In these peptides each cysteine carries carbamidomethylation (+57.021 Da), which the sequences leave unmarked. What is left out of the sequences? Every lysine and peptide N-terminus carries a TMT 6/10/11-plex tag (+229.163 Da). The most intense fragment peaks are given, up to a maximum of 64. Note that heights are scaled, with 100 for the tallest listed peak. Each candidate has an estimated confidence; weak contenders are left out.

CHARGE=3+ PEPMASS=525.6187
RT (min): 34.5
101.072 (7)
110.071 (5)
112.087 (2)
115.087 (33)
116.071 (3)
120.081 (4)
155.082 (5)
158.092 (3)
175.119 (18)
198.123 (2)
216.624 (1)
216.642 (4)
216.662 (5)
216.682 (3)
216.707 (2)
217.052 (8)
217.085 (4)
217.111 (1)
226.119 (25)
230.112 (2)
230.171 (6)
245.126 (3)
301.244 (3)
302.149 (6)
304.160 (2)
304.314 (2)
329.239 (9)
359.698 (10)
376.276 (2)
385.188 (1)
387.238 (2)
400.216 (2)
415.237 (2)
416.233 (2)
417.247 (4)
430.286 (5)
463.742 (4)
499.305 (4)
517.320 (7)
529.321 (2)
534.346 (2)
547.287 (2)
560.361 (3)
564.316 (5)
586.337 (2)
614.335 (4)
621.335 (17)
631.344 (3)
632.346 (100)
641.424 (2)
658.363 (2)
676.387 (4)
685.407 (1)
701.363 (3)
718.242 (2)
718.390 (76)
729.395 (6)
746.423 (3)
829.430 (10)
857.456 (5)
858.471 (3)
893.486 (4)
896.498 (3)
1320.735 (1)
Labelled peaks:
y1	175.119
y2	304.160
y3	417.247
y4	564.316
y5	621.335
y6	718.390
y6^2	359.698
b1	329.239
b2	430.286
b3	517.320
b4	632.346
b5	729.395
b6	857.456
y1-NH3	158.092
y3-NH3	400.216
y4-NH3	547.287
y6-NH3	701.363
y7-NH3	829.430
y8-NH3^2	463.742
b3-H2O	499.305
b4-H2O	614.335
a1	301.244
int(PG)	155.082
int(PQ-CO)	198.123
int(PQ)	226.119
int(PGF)	302.149
int(PGFL)	415.237
imm. Q	101.072
imm. R-NH3	112.087
imm. F	120.081
cleaved tag	230.171
What it could be:
  VTSDPQPGFLER 99%
Modified residues: only the fixed ones
Elemental formula: C67[13C]4H112N17[15N]O22
Calculated monoisotopic mass: 1573.8303 Da
Share of listed intensity explained: 76%
Bond coverage: 11 of 11
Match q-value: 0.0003
Stretches of unproven order: none

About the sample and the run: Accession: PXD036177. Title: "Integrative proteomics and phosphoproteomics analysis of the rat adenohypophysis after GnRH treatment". Derived from Rattus norvegicus. Sample details: material: adenohypophysis; multiplexed conditions: negative control and GnRH (gonadorelin) treated. The enzyme used for digestion was trypsin. The spectra come from Q Exactive HF, and fragmentation was by HCD.